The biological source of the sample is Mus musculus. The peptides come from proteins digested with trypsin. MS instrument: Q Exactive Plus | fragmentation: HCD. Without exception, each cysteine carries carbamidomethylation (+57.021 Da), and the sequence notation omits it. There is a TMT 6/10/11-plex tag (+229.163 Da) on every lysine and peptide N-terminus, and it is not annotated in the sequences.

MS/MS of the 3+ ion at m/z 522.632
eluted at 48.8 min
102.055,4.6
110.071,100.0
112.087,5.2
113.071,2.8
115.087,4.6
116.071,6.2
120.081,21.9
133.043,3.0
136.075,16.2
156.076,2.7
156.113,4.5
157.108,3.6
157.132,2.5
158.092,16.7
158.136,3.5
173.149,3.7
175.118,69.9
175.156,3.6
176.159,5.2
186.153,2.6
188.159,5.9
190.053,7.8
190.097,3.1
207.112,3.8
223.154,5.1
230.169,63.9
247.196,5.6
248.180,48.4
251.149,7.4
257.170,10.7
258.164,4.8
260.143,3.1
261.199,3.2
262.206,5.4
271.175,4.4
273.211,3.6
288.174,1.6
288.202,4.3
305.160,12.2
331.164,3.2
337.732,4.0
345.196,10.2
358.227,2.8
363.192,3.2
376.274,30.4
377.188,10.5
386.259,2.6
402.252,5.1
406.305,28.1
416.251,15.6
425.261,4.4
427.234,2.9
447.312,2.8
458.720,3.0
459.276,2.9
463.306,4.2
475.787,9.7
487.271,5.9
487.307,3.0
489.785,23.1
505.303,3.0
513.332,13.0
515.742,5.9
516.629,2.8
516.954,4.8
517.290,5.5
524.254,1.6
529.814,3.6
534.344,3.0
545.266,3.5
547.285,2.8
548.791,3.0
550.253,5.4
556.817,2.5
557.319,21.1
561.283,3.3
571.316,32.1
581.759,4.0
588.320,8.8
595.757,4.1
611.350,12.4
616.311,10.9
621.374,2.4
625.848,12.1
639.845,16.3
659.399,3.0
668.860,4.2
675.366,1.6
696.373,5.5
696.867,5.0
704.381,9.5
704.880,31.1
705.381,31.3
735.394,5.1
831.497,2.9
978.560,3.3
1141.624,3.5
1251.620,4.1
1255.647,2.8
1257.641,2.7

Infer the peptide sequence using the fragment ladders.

The precursor appears at m/z 522.632 with charge 3+; its neutral mass is 1564.874 Da.

The y series is read from the C-terminus and starts from water plus a proton (19.018):
y1 175.118: +156.100 = R
y2 288.202: +113.084 = L/I
y3 425.261: +137.059 = H
y4 588.320: +163.059 = Y
y5 735.394: +147.074 = F
From the last y ion to the whole peptide (MH+): 830.49 = an unresolved gap

b series from the N-terminal end, starting value H+ (1.007):
b1 345.196: +344.189 = D with the terminal +229.16
b3 831.497: +486.301 = possibly E + K(+229.16)
b4 978.560: +147.063 = F
b5 1141.624: +163.064 = Y
(MH+ - H2O) less the final b ion: 406.25 = an unresolved gap

Together the steps give D(486.301 Da)FYHLR, with each open stretch written as its mass. Mass does not tell L from I, so L stands for either.

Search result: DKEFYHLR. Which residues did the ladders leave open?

486.301 Da is K(+229.16)E, whose residues add up to 486.300.
The whole peptide comes to 1564.877 Da, against 1564.874 measured.

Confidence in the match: 99%
Peak labels: 110.071 [imm. H], 175.118 [y1], 230.169 [intact tag], 571.316 [b5(2+)], 489.785 [b4(2+)], 120.081 [imm. F], 158.092 [y1-NH3], 639.845 [b6(2+)], 136.075 [imm. Y], 416.251 [b3(2+)], 611.350 [y7(2+)], 345.196 [b1], 588.320 [y4], 517.290 [p-NH3(3+)+i], 112.087 [imm. R-NH3], 735.394 [y5], 516.954 [p-NH3(3+)], 102.055 [imm. E], 425.261 [y3], 271.175 [y2-NH3], 288.202 [y2], 157.108 [y1-H2O], 1141.624 [b5], 978.560 [b4], 561.283 [int FYHL], 831.497 [b3], 516.629 [p-H2O(3+)]